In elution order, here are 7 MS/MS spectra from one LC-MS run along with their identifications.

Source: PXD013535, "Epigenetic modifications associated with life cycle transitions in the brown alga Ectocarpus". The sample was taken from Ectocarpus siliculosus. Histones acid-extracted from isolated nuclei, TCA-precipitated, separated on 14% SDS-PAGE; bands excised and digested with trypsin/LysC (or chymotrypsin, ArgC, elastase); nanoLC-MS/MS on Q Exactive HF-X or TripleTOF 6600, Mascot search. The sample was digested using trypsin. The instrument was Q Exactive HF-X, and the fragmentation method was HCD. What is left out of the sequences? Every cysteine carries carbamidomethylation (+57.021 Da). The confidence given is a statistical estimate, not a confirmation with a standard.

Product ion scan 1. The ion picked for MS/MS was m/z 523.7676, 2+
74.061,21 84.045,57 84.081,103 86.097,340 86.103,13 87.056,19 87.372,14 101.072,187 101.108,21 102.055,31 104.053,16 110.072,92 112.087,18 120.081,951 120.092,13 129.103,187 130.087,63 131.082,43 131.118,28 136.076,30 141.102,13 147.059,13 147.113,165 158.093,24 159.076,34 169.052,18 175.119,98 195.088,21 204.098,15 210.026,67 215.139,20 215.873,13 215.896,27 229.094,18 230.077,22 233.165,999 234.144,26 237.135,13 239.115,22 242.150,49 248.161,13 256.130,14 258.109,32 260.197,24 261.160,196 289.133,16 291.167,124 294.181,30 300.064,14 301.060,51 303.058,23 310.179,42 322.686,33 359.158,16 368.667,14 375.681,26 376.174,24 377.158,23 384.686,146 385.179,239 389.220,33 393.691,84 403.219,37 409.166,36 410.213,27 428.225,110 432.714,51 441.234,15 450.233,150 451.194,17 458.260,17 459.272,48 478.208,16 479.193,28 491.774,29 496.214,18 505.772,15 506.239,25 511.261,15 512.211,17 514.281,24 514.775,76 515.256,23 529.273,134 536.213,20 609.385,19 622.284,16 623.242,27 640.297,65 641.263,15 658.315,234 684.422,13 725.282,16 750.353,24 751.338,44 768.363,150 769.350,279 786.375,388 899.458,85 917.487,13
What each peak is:
ion	m/z
y1+ +K	147.113
y2+ +S	234.144
y3+ +G	291.167
y4+ +H	428.225
y5+ +T	529.273
y6+ +E	658.315
y7+ +Q	786.375
y7++	393.691
y8+ +L	899.458
y8++	450.233
b2+ +FL	261.160
b3+ +Q	389.220
y1-H2O+	129.103
y1-NH3+	130.087
y4-H2O+	410.213
y5-H2O+	511.261
y7-H2O+	768.363
y7-NH3+	769.350
y7-H2O++	384.686
y7-NH3++	385.179
a2+	233.165
p-NH3++	515.256
int HG	195.088
int TH	239.115
int LQ	242.150
int QE	258.109
int QET	359.158
int QETH	496.214
Imm-T	74.061
Imm-E-H2O	84.045
Imm-K-NH3	84.081
Imm-L/I	86.097
Imm-Q	101.072
Imm-K	101.108
Imm-E	102.055
Imm-H	110.072
Imm-F	120.081
Ranking:
1. FLQETHGSK - 99%

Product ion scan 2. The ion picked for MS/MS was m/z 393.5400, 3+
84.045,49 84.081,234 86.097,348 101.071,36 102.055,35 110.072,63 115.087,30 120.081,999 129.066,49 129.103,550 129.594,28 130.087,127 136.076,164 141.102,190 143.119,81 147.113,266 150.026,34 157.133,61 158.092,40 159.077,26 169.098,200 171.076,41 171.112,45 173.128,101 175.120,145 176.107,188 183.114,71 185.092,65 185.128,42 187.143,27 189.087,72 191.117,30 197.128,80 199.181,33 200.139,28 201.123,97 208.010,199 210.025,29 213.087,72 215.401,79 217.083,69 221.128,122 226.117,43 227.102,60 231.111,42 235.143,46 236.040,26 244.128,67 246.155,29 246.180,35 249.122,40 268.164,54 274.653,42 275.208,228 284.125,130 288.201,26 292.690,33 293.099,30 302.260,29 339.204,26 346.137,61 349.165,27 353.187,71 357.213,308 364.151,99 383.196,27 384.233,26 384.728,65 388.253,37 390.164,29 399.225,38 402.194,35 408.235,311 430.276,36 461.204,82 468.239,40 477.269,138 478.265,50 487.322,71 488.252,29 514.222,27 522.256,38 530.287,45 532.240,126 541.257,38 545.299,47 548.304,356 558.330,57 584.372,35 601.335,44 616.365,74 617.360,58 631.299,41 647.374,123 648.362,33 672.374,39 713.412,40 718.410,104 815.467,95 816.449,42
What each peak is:
ion	m/z
y1+ +K	147.113
y2+ +K	275.208
y4+ +SD	477.269
y5+ +A	548.304
y5++	274.653
y6+ +V	647.374
y7+ +A	718.410
y8+ +P	815.467
y8++	408.235
b2+ +FT	249.122
b3+ +D	364.151
b4+ +P	461.204
b5+ +A	532.240
y1-H2O+	129.103
y1-NH3+	130.087
y2-NH3++	129.594
y8-H2O++	399.225
b2-H2O+	231.111
b3-H2O+	346.137
a2+	221.128
int PAV	268.164
int DPA	284.125
int PAVA	339.204
int DPAV	383.196
Imm-K-NH3	84.081
Imm-F	120.081
Ranking:
1. FTDPAVASDKK - 99%

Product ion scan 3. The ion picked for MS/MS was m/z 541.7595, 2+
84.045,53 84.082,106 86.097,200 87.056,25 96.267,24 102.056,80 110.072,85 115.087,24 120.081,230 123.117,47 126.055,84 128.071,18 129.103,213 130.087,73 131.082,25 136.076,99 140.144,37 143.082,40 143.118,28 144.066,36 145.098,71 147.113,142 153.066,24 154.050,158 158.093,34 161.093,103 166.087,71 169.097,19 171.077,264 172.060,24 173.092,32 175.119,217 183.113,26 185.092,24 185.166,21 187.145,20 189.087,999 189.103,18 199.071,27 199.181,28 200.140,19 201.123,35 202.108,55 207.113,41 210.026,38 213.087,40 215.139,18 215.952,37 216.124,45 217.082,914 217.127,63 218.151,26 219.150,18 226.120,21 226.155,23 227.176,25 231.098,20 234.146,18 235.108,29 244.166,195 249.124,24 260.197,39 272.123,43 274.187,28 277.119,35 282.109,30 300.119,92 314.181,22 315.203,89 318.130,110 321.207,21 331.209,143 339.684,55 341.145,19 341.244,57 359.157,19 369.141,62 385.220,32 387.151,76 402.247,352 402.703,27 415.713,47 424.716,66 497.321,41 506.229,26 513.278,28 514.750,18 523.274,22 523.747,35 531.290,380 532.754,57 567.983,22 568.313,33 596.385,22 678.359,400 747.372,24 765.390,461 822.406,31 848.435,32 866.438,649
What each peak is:
ion	m/z
y1+ +R	175.119
y2+ +V	274.187
y3+ +G	331.209
y4+ +A	402.247
y5+ +E	531.290
y6+ +F	678.359
y6++	339.684
y7+ +S	765.390
y8+ +T	866.438
b2+ +SE	217.082
b3+ +T	318.130
y1-NH3+	158.093
y3-NH3+	314.181
y4-NH3+	385.220
y5-H2O+	513.278
y8-H2O+	848.435
y8-H2O++	424.716
b2-H2O+	199.071
b3-H2O+	300.119
b4-H2O+	387.151
a2+	189.087
p-H2O++	532.754
int SF-CO	207.113
int ET-H2O	213.087
int ET	231.098
int SF	235.108
int FE-CO	249.124
int FE	277.119
Imm-E-H2O	84.045
Imm-E	102.056
Imm-F	120.081
Ranking:
1. SETSFEAGVR - 99%

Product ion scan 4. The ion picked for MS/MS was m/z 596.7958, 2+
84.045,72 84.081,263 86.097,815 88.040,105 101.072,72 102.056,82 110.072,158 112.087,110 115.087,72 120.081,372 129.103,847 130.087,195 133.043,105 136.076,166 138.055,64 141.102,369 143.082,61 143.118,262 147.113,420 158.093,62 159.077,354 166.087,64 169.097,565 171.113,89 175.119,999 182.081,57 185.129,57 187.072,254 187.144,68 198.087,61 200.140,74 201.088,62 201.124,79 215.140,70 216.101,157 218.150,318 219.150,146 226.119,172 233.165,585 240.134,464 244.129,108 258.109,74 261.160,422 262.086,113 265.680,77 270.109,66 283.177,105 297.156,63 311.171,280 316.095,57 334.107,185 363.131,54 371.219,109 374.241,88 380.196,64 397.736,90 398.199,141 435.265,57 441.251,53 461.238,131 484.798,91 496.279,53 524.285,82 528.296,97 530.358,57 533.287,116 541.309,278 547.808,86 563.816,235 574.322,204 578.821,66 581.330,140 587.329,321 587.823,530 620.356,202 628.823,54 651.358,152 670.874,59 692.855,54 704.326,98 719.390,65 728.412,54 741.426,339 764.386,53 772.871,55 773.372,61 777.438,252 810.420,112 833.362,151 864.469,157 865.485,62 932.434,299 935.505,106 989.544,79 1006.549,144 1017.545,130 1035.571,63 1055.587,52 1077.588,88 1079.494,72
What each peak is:
ion	m/z
y1+ +K	147.113
y4+ +GQE	461.238
y6+ +QD	704.326
y7+ +E	833.362
y8+ +V	932.434
y9+ +F	1079.494
b2+ +IF	261.160
y1-H2O+	129.103
y1-NH3+	130.087
a2+	233.165
Imm-E-H2O	84.045
Imm-K-NH3	84.081
Imm-L/I	86.097
Imm-D	88.040
Imm-Q	101.072
Imm-E	102.056
Imm-F	120.081
Ranking:
1. IFVEQDGQEK - 99%
Another precursor seems to contribute: DAM(ox)NTLAADKPQAAGVAK [z=3] - b2+ 187.072, y2+ 218.150, b3+ 334.107, y4+ 374.241, y8+ 741.426, y11+ 1055.587

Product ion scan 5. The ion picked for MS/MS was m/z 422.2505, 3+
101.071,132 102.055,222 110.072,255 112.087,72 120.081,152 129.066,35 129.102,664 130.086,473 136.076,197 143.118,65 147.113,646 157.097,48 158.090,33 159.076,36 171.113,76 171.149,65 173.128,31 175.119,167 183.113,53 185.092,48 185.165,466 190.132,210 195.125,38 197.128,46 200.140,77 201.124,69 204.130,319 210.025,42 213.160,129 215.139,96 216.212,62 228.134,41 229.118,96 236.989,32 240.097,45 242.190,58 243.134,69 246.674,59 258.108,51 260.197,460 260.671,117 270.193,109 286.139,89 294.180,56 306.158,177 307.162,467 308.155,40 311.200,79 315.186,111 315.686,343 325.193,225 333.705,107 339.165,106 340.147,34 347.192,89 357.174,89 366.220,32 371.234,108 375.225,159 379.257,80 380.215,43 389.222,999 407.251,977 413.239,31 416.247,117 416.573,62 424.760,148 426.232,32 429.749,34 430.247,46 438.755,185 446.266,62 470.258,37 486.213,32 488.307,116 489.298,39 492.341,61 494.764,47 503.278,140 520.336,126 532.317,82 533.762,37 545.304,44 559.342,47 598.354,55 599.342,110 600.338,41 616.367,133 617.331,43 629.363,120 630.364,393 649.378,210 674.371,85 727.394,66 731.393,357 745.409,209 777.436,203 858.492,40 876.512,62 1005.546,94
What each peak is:
ion	m/z
y1+ +K	147.113
y2+ +L	260.197
y3++ +E	195.125
y4+ +V	488.307
y5+ +Q	616.367
y6+ +E	745.409
y7+ +L	858.492
y7++	429.749
b2+ +RI	270.193
b3+ +H	407.251
b3++	204.130
b4+ +L	520.336
b4++	260.671
b5+ +E	649.378
b5++	325.193
b6+ +Q	777.436
b6++	389.222
b7+ +V	876.512
b7++	438.755
b8+ +E	1005.546
b8++	503.278
y1-H2O+	129.102
y1-NH3+	130.086
y5-H2O+	598.354
y5-NH3+	599.342
y6-H2O+	727.394
b6-H2O++	380.215
b7-NH3++	430.247
b8-NH3++	494.764
a3+	379.257
a4+	492.341
p-H2O+++	416.247
p-NH3+++	416.573
int QV-CO	200.140
int VE-CO	201.124
int LE-CO	215.139
int QV	228.134
int VE	229.118
int EQ-H2O	240.097
int LE	243.134
int EQ	258.108
int EQV-H2O	339.165
int EQV	357.174
int LEQV	470.258
Imm-Q	101.071
Imm-E	102.055
Imm-H	110.072
Imm-R-NH3	112.087
Ranking:
1. RIHLEQVELK - 99%

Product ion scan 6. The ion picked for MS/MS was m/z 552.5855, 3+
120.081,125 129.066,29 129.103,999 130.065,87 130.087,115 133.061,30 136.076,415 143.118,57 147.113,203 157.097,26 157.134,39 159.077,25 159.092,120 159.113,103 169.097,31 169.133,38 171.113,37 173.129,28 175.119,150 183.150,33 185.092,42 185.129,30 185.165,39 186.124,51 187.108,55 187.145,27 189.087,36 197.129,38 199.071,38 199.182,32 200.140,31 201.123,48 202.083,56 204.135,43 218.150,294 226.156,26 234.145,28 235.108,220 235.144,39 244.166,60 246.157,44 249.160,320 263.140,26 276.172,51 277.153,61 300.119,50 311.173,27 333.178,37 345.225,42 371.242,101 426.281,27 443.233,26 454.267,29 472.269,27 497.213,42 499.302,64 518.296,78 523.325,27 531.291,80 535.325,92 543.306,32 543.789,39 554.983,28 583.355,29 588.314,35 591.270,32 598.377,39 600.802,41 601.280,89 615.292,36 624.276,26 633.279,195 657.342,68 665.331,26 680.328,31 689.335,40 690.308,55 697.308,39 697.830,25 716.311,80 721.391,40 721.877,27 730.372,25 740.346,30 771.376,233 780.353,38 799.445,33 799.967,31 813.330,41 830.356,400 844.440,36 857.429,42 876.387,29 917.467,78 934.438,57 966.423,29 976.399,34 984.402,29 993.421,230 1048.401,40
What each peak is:
ion	m/z
y1+ +K	147.113
y2+ +A	218.150
y3+ +D	333.178
y5+ +GK	518.296
y7+ +M(ox)D	780.353
y8+ +W	966.423
y11++ +PSD	633.279
b6+	690.308
b7+ +W	876.387
y1-H2O+	129.103
y1-NH3+	130.087
y2-H2O+	200.140
y2-NH3+	201.123
y11-CH4SO++	601.280
y11-H2O++	624.276
a2+	235.108
int PSD	300.119
Imm-F	120.081
Imm-W	159.092
Ranking:
1. DFKPSDWM(ox)DGKDAK - 99%

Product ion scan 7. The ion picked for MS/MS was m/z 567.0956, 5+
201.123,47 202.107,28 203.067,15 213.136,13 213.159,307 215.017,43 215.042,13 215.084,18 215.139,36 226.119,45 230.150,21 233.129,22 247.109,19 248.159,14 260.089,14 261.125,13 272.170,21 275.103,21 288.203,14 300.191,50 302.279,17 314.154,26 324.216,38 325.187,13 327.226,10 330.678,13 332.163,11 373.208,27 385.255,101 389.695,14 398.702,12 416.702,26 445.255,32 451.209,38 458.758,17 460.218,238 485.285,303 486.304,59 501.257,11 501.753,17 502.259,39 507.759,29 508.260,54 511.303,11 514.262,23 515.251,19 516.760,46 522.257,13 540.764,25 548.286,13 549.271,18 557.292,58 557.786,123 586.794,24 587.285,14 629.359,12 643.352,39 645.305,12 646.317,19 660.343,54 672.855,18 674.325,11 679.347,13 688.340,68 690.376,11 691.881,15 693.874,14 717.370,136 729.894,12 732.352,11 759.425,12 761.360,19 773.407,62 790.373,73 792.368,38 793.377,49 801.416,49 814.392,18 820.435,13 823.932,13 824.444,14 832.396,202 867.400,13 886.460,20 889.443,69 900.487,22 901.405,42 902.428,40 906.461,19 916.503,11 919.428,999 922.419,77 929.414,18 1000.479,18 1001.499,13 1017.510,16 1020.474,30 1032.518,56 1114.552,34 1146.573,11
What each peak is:
ion	m/z
y2+ +TK	248.159
y4+ +HE	514.262
y6+ +FE	790.373
y7+ +V	889.443
y8+ +Q	1017.510
y9+ +P	1114.552
y9++	557.786
y13++	801.416
b13++	672.855
b21+++	773.407
y2-H2O+	230.150
y8-NH3+	1000.479
y9-NH3++	549.271
b4-H2O+	325.187
Ranking:
1. ATGITKPSTVHHNLPYPQVFEHETK - 90%